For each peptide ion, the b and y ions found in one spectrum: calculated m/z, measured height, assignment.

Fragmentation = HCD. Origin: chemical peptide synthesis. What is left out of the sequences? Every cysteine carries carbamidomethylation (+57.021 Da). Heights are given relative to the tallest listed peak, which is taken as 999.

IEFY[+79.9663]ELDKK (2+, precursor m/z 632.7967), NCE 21
(147.1128 : 110) y1+
(243.1339 : 699) b2+
(275.2078 : 589) y2+
(390.2347 : 60) y3+
(503.3188 : 50) y4+
(511.7334 : 789) y7++
(576.2546 : 480) y8++
(762.2746 : 50) b5+
(875.3911 : 210) y6+
(990.3856 : 539) b7+
(1022.4594 : 999) y7+
(1118.4806 : 70) b8+
(1151.5021 : 100) y8+

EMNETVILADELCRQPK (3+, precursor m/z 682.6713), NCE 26
(147.1128 : 13) y1+
(244.1656 : 64) y2+
(261.0904 : 77) b2+
(558.7770 : 154) y9++
(615.3190 : 346) y10++
(671.8610 : 819) y11++
(721.3952 : 666) y12++
(771.9191 : 999) y13++
(801.4399 : 13) y6+
(836.4404 : 410) y14++
(893.4618 : 845) y15++
(930.4825 : 51) y7+
(958.9821 : 51) y16++
(1116.5242 : 13) b10+

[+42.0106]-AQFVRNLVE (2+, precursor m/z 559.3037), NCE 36
(148.0604 : 629) y1+
(242.1135 : 559) b2+
(247.1288 : 340) y2+
(389.1819 : 210) b3+
(436.2429 : 80) b7++
(630.3569 : 300) y5+
(644.3515 : 100) b5+
(729.4254 : 290) y6+
(758.3944 : 999) b6+
(871.4785 : 889) b7+
(876.4938 : 420) y7+
(970.5469 : 230) b8+

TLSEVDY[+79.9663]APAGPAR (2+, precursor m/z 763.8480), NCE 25
(175.1190 : 30) y1+
(215.1390 : 280) b2+
(302.1711 : 90) b3+
(343.2088 : 50) y3+
(400.2303 : 160) y4+
(431.2137 : 140) b4+
(471.2674 : 30) y5+
(499.2106 : 20) y9++
(530.2820 : 90) b5+
(548.7448 : 190) y10++
(568.3202 : 649) y6+
(613.2661 : 20) y11++
(639.3573 : 290) y7+
(645.3090 : 50) b6+
(656.7821 : 240) y12++
(713.3242 : 30) y13++
(882.3870 : 280) y8+
(888.3387 : 50) b7+
(959.3758 : 80) b8+
(997.4139 : 999) y9+
(1096.4823 : 509) y10+
(1127.4657 : 20) b10+
(1225.5249 : 110) y11+
(1312.5569 : 420) y12+

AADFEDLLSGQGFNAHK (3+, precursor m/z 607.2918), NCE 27
(143.0815 : 669) b2+
(147.1128 : 220) y1+
(258.1085 : 450) b3+
(284.1717 : 80) y2+
(355.2088 : 50) y3+
(401.2037 : 20) y7++
(405.1768 : 40) b4+
(429.7145 : 70) y8++
(469.2518 : 80) y4+
(473.2305 : 190) y9++
(529.7725 : 210) y10++
(534.2195 : 40) b5+
(586.3146 : 170) y11++
(616.3202 : 80) y5+
(643.8280 : 380) y12++
(649.2464 : 40) b6+
(673.3416 : 270) y6+
(708.3493 : 569) y13++
(762.3304 : 80) b7+
(781.8835 : 509) y14++
(801.4002 : 80) y7+
(839.3970 : 999) y15++
(858.4217 : 340) y8+
(874.9156 : 200) y16++
(875.4146 : 230) b8+
(945.4537 : 679) y9+
(1058.5377 : 210) y10+
(1171.6218 : 40) y11+
(1286.6488 : 30) y12+
(1415.6914 : 20) y13+

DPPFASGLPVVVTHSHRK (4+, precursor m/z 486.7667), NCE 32
(147.1128 : 40) y1+
(213.0870 : 60) b2+
(303.2139 : 10) y2+
(310.1397 : 30) b3+
(332.6855 : 70) y5++
(383.2094 : 140) y6++
(387.2280 : 639) y10+++
(432.7436 : 150) y7++
(440.2728 : 50) y3+
(457.2082 : 70) b4+
(482.2778 : 609) y8++
(527.3049 : 170) y4+
(528.2453 : 40) b5+
(531.8120 : 350) y9++
(580.3384 : 999) y10++
(664.3638 : 140) y5+
(672.2988 : 529) b7+
(708.9072 : 30) y13++
(744.4257 : 60) y14++
(765.4114 : 240) y6+
(785.3828 : 310) b8+
(817.9599 : 20) y15++
(864.4799 : 160) y7+
(963.5483 : 120) y8+
(1159.6694 : 30) y10+

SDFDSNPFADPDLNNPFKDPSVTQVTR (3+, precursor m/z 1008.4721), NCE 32
(175.1190 : 50) y1+
(203.0663 : 160) b2+
(276.1666 : 40) y2+
(350.1347 : 130) b3+
(375.2350 : 20) y3+
(444.2509 : 20) y8++
(465.1616 : 150) b4+
(503.2936 : 30) y4+
(552.1936 : 80) b5+
(565.8118 : 20) y10++
(604.3413 : 90) y5+
(666.2366 : 50) b6+
(687.8724 : 70) y12++
(703.4097 : 20) y6+
(744.8939 : 40) y13++
(763.2893 : 10) b7+
(790.4418 : 30) y7+
(801.9153 : 40) y14++
(858.4574 : 130) y15++
(887.4945 : 999) y8+
(915.9709 : 20) y16++
(964.4973 : 999) y17++
(1002.5214 : 240) y9+
(1022.0107 : 220) y18++
(1057.5293 : 170) y19++
(1130.6165 : 60) y10+
(1131.0635 : 90) y20++
(1179.5898 : 649) y21++
(1236.6113 : 60) y22++
(1277.6848 : 30) y11+
(1280.1273 : 20) y23++
(1374.7375 : 230) y12+
(1488.7805 : 30) y13+
(1602.8235 : 30) y14+
(1715.9075 : 20) y15+
(1927.9872 : 30) y17+

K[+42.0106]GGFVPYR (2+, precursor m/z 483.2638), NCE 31
(175.1190 : 120) y1+
(228.1343 : 160) b2+
(285.1557 : 280) b3+
(338.1823 : 40) y2+
(432.2242 : 120) b4+
(435.2350 : 719) y3+
(531.2925 : 40) b5+
(534.3035 : 230) y4+
(681.3719 : 130) y5+
(738.3933 : 509) y6+
(795.4148 : 999) y7+

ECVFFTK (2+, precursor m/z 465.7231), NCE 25
(147.1128 : 120) y1+
(248.1605 : 529) y2+
(290.0805 : 150) b2+
(321.1865 : 40) y5++
(389.1489 : 30) b3+
(395.2289 : 689) y3+
(401.2018 : 80) y6++
(542.2973 : 999) y4+
(641.3657 : 689) y5+
(801.3964 : 60) y6+

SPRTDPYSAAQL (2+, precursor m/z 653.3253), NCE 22
(132.1019 : 20) y1+
(260.1605 : 440) y2+
(331.1976 : 160) y3+
(341.1932 : 20) b3+
(402.2347 : 50) y4+
(409.1956 : 20) b7++
(452.7116 : 80) b8++
(488.2302 : 440) b9++
(489.2667 : 70) y5+
(523.7487 : 819) b10++
(557.2678 : 150) b5+
(587.7780 : 999) b11++
(654.3206 : 20) b6+
(749.3828 : 60) y7+
(817.3839 : 240) b7+
(904.4159 : 210) b8+
(975.4531 : 450) b9+
(1046.4901 : 799) b10+
(1174.5487 : 60) b11+

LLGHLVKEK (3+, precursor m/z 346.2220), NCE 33
(147.1128 : 749) y1+
(227.1754 : 40) b2+
(276.1554 : 480) y2+
(377.2345 : 649) y6++
(404.2504 : 619) y3+
(405.7452 : 669) y7++
(421.2558 : 420) b4+
(462.2873 : 250) y8++
(503.3188 : 689) y4+
(616.4028 : 999) y5+
(753.4617 : 90) y6+
(810.4832 : 110) y7+

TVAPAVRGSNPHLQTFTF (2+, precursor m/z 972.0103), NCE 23
(643.3086 : 200) y5+
(714.8890 : 799) b14++
(756.3926 : 200) y6+
(765.4128 : 599) b15++
(836.4337 : 599) y15++
(838.9470 : 999) b16++
(871.9523 : 599) y16++
(889.4708 : 999) b17++
(953.5163 : 599) b10+
(990.5043 : 400) y8+
(1300.7120 : 400) b13+